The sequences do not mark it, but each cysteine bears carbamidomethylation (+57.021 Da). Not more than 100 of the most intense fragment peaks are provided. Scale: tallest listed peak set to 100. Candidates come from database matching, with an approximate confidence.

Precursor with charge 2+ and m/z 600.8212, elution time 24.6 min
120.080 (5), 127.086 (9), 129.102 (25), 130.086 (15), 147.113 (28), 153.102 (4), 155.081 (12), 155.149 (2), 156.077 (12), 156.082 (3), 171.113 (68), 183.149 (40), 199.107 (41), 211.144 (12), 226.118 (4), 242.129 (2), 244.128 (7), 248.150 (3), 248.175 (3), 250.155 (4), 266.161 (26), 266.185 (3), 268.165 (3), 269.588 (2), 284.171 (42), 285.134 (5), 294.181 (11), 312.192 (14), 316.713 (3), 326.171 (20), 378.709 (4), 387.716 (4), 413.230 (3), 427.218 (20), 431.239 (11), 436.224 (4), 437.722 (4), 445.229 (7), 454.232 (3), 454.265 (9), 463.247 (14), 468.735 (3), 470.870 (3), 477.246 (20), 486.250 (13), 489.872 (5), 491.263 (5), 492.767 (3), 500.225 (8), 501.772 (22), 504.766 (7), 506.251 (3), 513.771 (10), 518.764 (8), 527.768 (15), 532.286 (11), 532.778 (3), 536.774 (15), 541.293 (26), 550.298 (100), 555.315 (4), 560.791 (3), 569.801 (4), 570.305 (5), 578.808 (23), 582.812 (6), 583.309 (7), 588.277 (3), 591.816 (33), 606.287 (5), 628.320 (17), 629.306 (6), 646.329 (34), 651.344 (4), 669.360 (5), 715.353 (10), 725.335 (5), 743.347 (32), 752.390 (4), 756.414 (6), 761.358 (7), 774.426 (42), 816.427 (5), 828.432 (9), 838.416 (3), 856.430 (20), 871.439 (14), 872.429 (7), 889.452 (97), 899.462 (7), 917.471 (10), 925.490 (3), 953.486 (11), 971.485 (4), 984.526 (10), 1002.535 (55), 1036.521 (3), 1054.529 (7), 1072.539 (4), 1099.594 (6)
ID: TPIDKNTFHK
Conf.: 0.99
PTMs: none | Calculated mass: 1199.6299 Da | Error: -1.7 ppm | Matched intensity: 74% | Backbone bonds with an ion: 9 of 9 | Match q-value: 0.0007
Fragment matches: [(120.080, "imm. F"), (129.102, "y1-H2O"), (130.086, "y1-NH3"), (147.113, "y1"), (171.113, "a2"), (183.149, "internal PI-CO"), (199.107, "b2"), (211.144, "internal PI"), (244.128, "internal DK"), (266.161, "y2-H2O"), (284.171, "y2"), (285.134, "internal FH"), (294.181, "b3-H2O"), (312.192, "b3"), (326.171, "internal PID"), (378.709, "y6-H2O²⁺"), (387.716, "y6²⁺"), (413.230, "y3-H2O"), (427.218, "b4"), (431.239, "y3"), (436.224, "y7-H2O²⁺"), (445.229, "y7²⁺"), (454.265, "internal PIDK"), (491.263, "internal KNTF"), (492.767, "y8-H2O²⁺"), (500.225, "internal NTFH"), (501.772, "y8²⁺"), (518.764, "b9-H2O²⁺"), (527.768, "b9²⁺"), (532.286, "y4"), (541.293, "y9-H2O²⁺"), (550.298, "y9²⁺"), (555.315, "b5"), (591.816, "precursor-H2O²⁺"), (628.320, "y5-H2O"), (629.306, "y5-NH3"), (646.329, "y5"), (651.344, "b6-H2O"), (669.360, "b6"), (752.390, "b7-H2O"), (756.414, "y6-H2O"), (774.426, "y6"), (871.439, "y7-H2O"), (872.429, "y7-NH3"), (889.452, "y7"), (899.462, "b8-H2O"), (917.471, "b8"), (984.526, "y8-H2O"), (1002.535, "y8"), (1036.521, "b9-H2O"), (1054.529, "b9"), (1099.594, "y9")]

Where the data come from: Enzymatic digestion was performed using trypsin. Note that the instrument was Orbitrap Fusion.